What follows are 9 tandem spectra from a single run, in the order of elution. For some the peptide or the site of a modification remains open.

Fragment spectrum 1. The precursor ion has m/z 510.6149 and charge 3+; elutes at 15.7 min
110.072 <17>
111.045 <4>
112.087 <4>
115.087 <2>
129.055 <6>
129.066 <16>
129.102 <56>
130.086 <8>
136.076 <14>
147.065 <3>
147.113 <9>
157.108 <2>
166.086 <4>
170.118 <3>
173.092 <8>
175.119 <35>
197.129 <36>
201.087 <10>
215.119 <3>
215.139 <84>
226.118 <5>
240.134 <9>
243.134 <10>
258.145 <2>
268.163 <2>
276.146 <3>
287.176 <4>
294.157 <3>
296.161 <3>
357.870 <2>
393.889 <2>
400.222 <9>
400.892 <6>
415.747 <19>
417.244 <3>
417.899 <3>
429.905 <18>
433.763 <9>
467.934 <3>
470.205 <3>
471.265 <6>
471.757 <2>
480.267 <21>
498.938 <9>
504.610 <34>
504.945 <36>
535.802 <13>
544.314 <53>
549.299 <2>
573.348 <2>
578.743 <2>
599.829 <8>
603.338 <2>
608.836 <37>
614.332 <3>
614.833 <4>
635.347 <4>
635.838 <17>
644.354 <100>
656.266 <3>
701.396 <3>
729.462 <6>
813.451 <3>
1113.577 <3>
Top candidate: EIAEKEKERIER 0.99
Modifications: none | Mass error: +1.3 ppm | Protein match: Radixin (RDX, P35241) | Observed mass: 1528.823 Da
Labelled peaks: immonium R-NH3 = 112.087 | y1-H2O = 157.108 | int(AE-CO) = 173.092 | y1 = 175.119 | int(AE) = 201.087 | a2 = 215.139 | int(EK-H2O) = 240.134 | b2 = 243.134 | int(EK) = 258.145 | y4^2+ = 287.176 | b3-H2O = 296.161 | y3-NH3 = 400.222 | y6^2+ = 415.747 | y3 = 417.244 | y10^3+ = 429.905 | y7-H2O^2+ = 471.265 | y7-NH3^2+ = 471.757 | y7^2+ = 480.267 | prec-H2O^3+ = 504.610 | prec-NH3^3+ = 504.945 | y8-NH3^2+ = 535.802 | y8^2+ = 544.314 | y4 = 573.348 | y9-H2O^2+ = 599.829 | y9^2+ = 608.836 | y10-H2O^2+ = 635.347 | y10-NH3^2+ = 635.838 | y10^2+ = 644.354 | y6-NH3 = 813.451 | b9 = 1113.577

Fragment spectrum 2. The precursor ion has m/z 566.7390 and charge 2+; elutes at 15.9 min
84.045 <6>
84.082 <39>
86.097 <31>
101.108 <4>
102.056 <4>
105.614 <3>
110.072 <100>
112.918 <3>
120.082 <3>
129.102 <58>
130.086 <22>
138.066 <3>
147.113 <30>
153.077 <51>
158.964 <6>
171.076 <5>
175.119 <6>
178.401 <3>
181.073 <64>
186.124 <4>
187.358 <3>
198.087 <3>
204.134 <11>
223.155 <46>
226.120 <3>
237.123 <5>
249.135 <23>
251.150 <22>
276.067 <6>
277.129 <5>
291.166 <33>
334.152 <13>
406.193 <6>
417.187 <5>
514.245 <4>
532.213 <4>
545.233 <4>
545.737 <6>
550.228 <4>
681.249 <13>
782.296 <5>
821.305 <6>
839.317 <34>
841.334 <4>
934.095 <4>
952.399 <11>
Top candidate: [+43.0058]-HIGTDC[+57.0215]DSGK 0.99
Modifications: carbamylation on the N-terminus and carbamidomethylation on C6 | Mass error: +1.7 ppm | Protein match: Thrombomodulin (THBD, P07204) | Observed mass: 1131.463 Da
Labelled peaks: immonium K-NH3 = 84.082 | immonium L/I = 86.097 | immonium K = 101.108 | immonium H = 110.072 | y1-H2O = 129.102 | y1-NH3 = 130.086 | y1 = 147.113 | a1 = 153.077 | b1 = 181.073 | y2-H2O = 186.124 | y2 = 204.134 | int(DC[+57.0215]) = 276.067 | y3 = 291.166 | y4 = 406.193 | y6 = 681.249 | y7 = 782.296 | y8-H2O = 821.305 | y8 = 839.317 | y9 = 952.399

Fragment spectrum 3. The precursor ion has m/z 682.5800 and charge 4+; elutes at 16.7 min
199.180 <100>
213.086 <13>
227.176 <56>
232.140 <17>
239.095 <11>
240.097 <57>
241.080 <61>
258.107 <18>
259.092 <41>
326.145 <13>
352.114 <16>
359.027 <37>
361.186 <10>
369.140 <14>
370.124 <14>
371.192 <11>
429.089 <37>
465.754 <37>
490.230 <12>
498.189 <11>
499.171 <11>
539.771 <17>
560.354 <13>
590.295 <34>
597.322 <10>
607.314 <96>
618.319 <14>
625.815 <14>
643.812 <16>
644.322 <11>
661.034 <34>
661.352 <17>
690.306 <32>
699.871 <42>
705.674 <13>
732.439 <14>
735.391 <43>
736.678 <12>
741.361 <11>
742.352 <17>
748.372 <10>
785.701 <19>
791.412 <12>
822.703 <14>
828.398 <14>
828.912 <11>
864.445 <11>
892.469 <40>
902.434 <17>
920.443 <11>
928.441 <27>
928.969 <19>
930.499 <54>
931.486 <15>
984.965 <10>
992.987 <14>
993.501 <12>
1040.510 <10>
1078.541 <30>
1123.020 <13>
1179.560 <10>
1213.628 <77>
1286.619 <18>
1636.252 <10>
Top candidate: ILEQ[+0.9840]EEEEEQAGKPGEPSKKEEGR 0.40 or ILEQEEEEEQ[+0.9840]AGKPGEPSKKEEGR 0.40 or ILEQEEEEEQAGKPGEPSKKEEGR selected as M+1 0.05
Protein match: Serrate RNA effector molecule homolog (SRRT, Q9BXP5) | Observed mass: 2726.291 Da
Labelled peaks, taking the likeliest candidate: a2 = 199.180 | b2 = 227.176 | y2 = 232.140 | y3 = 361.186 | y8^2+ = 465.754 | y4 = 490.230 | y11^2+ = 607.314 | y5 = 618.319 | y13^2+ = 699.871 | y14^2+ = 735.391 | y8 = 930.499 | y18^2+ = 992.987 | y11 = 1213.628

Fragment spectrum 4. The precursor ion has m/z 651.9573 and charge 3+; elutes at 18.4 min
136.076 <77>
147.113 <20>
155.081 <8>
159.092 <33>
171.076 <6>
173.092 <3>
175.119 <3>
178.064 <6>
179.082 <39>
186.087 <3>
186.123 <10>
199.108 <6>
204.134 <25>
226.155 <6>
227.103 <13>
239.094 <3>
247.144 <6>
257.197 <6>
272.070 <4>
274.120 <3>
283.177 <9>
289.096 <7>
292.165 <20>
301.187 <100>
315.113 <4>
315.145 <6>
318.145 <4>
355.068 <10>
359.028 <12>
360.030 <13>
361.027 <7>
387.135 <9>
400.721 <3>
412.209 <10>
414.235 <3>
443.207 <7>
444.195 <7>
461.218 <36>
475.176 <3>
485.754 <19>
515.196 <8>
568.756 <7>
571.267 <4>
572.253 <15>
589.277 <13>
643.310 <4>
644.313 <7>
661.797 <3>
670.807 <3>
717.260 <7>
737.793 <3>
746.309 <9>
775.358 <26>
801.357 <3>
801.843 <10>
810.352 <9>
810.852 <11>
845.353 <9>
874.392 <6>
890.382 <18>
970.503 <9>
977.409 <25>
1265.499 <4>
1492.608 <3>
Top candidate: [+43.0058]-YKKPEC[+57.0215]QSDWQC[+57.0215]PGK 0.99
Modifications: carbamylation on the N-terminus, carbamidomethylation on C6 and carbamidomethylation on C12 | Mass error: -0.4 ppm | Protein match: Antileukoproteinase (SLPI, P03973) | Observed mass: 1952.850 Da
Labelled peaks: immonium Y = 136.076 | y1 = 147.113 | int(PG) = 155.081 | immonium W = 159.092 | a1 = 179.082 | y2-H2O = 186.123 | int(PE-CO) = 199.108 | y2 = 204.134 | int(KP) = 226.155 | int(PE) = 227.103 | int(KK) = 257.197 | y3-H2O = 283.177 | int(C[+57.0215]Q) = 289.096 | y3 = 301.187 | int(C[+57.0215]PG) = 315.113 | int(WQ) = 315.145 | b2-NH3 = 318.145 | int(PEC[+57.0215]) = 387.135 | y4-H2O = 443.207 | y4-NH3 = 444.195 | y4 = 461.218 | int(WQC[+57.0215]) = 475.176 | int(PEC[+57.0215]Q) = 515.196 | y5-NH3 = 572.253 | y5 = 589.277 | y12-NH3^2+ = 737.793 | y12^2+ = 746.309 | y6 = 775.358 | y13-NH3^2+ = 801.843 | y13^2+ = 810.352 | y13^2+ M+1 = 810.852 | y14^2+ = 874.392 | y7 = 890.382 | y8 = 977.409 | y10 = 1265.499

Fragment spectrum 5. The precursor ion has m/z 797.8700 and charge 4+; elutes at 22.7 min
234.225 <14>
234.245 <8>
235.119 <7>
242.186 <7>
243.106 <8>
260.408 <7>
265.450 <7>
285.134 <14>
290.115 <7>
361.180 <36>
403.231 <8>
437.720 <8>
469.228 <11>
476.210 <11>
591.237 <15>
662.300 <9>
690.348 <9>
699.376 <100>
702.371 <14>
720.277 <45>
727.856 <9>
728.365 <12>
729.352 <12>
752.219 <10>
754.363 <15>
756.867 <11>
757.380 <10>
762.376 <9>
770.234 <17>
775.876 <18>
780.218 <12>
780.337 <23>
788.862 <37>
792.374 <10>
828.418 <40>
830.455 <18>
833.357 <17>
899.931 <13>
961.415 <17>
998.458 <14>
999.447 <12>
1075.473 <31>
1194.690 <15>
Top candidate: EYEHFKQHELLSQEQSVNQLEDDGER selected as M+1 0.90
Modifications: none | Protein match: Envoplakin (EVPL, Q92817) | Observed mass: 3187.451 Da (M+1 peak)
Labelled peaks: y3 = 361.180 | y4 = 476.210 | y5 = 591.237 | b10-H2O^2+ = 662.300 | y6 = 720.277 | b11^2+ = 727.856 | b12-H2O^2+ = 762.376 | y7 = 833.357 | b14^2+ = 899.931 | y8 = 961.415 | b16-H2O^2+ = 998.458 | y9 = 1075.473

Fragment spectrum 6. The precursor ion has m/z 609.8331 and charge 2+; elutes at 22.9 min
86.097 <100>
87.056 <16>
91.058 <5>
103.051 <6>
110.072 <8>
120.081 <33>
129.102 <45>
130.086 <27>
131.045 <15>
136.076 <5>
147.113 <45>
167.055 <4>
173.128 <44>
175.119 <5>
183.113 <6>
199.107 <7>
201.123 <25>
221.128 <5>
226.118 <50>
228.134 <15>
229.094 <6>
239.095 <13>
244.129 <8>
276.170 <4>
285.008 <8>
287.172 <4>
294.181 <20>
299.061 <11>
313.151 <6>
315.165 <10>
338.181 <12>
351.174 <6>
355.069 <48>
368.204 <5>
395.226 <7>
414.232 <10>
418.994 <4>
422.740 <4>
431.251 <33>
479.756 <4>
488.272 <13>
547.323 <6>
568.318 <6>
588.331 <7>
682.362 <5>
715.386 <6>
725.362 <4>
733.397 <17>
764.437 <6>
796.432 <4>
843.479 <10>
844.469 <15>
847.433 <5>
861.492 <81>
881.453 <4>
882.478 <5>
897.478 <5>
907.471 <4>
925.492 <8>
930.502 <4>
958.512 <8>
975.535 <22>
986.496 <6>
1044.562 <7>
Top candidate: [+43.0058]-SLNPNRVTFK 0.99
Modifications: carbamylation on the N-terminus | Mass error: -0.0 ppm | Protein match: Antithrombin-III (SERPINC1, P01008) | Observed mass: 1217.652 Da
Labelled peaks: immonium L/I = 86.097 | immonium N = 87.056 | a1 = 103.051 | immonium F = 120.081 | y1-H2O = 129.102 | y1-NH3 = 130.086 | b1 = 131.045 | y1 = 147.113 | int(VT-CO) = 173.128 | int(VT-H2O) = 183.113 | int(VT) = 201.123 | b2-H2O = 226.118 | int(LN) = 228.134 | b2 = 244.129 | y2-H2O = 276.170 | y2 = 294.181 | int(PNR) = 368.204 | y3 = 395.226 | y7-NH3^2+ = 422.740 | y7^2+ = 431.251 | y8-NH3^2+ = 479.756 | y8^2+ = 488.272 | int(PNRVT) = 568.318 | int(PNRVTF) = 715.386 | b6 = 725.362 | y6 = 764.437 | y7-H2O = 843.479 | y7-NH3 = 844.469 | y7 = 861.492 | b8-H2O = 907.471 | b8 = 925.492 | y8-NH3 = 958.512 | y8 = 975.535

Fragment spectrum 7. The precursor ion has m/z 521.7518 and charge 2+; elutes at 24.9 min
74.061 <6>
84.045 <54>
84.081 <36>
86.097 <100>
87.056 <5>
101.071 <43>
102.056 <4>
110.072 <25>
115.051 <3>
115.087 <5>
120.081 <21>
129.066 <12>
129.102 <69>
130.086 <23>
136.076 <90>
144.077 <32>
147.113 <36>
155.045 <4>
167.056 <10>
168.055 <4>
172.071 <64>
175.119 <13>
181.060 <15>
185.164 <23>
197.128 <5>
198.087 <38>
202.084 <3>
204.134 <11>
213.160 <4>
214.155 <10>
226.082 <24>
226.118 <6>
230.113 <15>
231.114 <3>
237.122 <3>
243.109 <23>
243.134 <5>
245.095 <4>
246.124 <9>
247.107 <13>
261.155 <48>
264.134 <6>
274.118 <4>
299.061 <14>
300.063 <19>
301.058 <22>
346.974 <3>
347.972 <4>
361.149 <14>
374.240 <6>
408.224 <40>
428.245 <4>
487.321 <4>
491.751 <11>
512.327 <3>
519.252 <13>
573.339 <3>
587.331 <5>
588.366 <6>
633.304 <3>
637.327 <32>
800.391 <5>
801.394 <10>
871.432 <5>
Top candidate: [+43.0058]-QAYTQFGGK 0.99
Modifications: carbamylation on the N-terminus | Mass error: +1.0 ppm | Protein match: Proteasome subunit alpha type-4 (PSMA4, P25789) | Observed mass: 1041.489 Da
Labelled peaks: immonium T = 74.061 | immonium Q-NH3 = 84.045 | immonium K-NH3 = 84.081 | int(GG-CO) = 87.056 | immonium Q = 101.071 | int(GG) = 115.051 | immonium F = 120.081 | y1-H2O = 129.102 | y1-NH3 = 130.086 | immonium Y = 136.076 | a1 = 144.077 | y1 = 147.113 | b1 = 172.071 | y2 = 204.134 | b2-NH3 = 226.082 | int(TQ) = 230.113 | b2 = 243.109 | y3 = 261.155 | y4 = 408.224 | y5-NH3 = 519.252 | y6 = 637.327 | y7 = 800.391 | y8 = 871.432

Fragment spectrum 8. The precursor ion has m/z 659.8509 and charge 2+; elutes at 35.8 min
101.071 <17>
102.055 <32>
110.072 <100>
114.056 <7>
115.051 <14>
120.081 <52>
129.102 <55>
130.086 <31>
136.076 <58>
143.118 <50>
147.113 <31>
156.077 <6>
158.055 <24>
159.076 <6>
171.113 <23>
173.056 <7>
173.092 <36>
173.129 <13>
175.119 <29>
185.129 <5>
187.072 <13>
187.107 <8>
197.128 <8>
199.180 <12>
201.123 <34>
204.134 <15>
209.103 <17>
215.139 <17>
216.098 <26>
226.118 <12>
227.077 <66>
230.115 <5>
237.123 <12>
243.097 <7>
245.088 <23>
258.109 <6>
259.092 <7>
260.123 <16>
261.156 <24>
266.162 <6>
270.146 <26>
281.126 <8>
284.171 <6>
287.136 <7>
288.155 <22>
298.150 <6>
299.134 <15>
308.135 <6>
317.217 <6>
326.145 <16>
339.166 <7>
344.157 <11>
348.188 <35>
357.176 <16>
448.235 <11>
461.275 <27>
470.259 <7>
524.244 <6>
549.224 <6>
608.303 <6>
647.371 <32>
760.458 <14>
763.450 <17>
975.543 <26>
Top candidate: [+43.0058]-NSVSQISVLSGGK 0.99
Modifications: carbamylation on the N-terminus | Mass error: -1.2 ppm | Protein match: Actin-related protein 2/3 complex subunit 1B (ARPC1B, O15143) | Observed mass: 1317.687 Da
Labelled peaks: immonium Q = 101.071 | y1-H2O = 129.102 | y1-NH3 = 130.086 | y1 = 147.113 | b1 = 158.055 | y2-NH3 = 187.107 | y2 = 204.134 | b2-H2O = 227.077 | b2 = 245.088 | y3 = 261.156 | b3-H2O = 326.145 | b3 = 344.157 | y4 = 348.188 | y5 = 461.275 | y7 = 647.371 | y8 = 760.458 | y10 = 975.543

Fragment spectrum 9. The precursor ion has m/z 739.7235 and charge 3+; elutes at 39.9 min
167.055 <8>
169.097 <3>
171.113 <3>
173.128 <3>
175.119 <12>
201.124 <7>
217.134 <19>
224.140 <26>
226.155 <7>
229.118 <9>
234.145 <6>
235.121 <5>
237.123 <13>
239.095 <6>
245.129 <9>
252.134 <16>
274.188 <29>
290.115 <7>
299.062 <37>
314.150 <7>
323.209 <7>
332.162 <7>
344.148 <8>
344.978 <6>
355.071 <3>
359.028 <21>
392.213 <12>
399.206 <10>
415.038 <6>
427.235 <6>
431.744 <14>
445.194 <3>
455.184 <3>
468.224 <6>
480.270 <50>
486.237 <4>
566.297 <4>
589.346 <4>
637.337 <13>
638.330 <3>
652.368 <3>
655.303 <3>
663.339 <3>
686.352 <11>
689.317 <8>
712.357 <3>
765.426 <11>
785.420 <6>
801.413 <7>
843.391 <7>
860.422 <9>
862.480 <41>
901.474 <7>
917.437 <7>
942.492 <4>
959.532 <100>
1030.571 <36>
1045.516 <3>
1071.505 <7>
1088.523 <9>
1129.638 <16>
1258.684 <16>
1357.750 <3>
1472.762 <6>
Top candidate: [+43.0058]-KPFSIEDVEVAPPKAYEVR 0.99
Modifications: carbamylation on the N-terminus | Mass error: +0.4 ppm | Protein match: All-trans-retinol dehydrogenase [NAD(+)] ADH1B (ADH1B, P00325) | Observed mass: 2216.149 Da
Labelled peaks: int(AP) = 169.097 | int(VA) = 171.113 | int(SI-CO) = 173.128 | y1 = 175.119 | int(SI) = 201.124 | int(PF-CO) = 217.134 | int(PK) = 226.155 | int(VE) = 229.118 | int(PF) = 245.129 | b4^2+ = 252.134 | y2 = 274.188 | int(PFS-H2O) = 314.150 | int(PPK) = 323.209 | int(PFS) = 332.162 | int(EDV) = 344.148 | b3-NH3 = 399.206 | y7^2+ = 431.744 | int(SIED) = 445.194 | y8^2+ = 480.270 | b4-NH3 = 486.237 | y4 = 566.297 | y5 = 637.337 | int(PPKAYE) = 686.352 | int(PFSIED) = 689.317 | y6 = 765.426 | y14^2+ = 801.413 | b7-NH3 = 843.391 | b7 = 860.422 | y7 = 862.480 | y16^2+ = 901.474 | y8 = 959.532 | y9 = 1030.571 | b9-NH3 = 1071.505 | b9 = 1088.523 | y10 = 1129.638 | y11 = 1258.684 | y12 = 1357.750

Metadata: Taxon: Homo sapiens. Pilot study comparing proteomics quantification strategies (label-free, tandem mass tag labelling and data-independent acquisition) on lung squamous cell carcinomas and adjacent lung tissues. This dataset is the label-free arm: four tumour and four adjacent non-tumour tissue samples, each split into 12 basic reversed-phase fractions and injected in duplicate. Experimental condition: material: lung tissue; clinical group: adjacent non-tumor lung; method: label-free LC-MS/MS, Q Exactive, basic reversed-phase fractionation; fraction: bRPLC fraction 06. Proteolysis was carried out with trypsin. Fragmentation | HCD.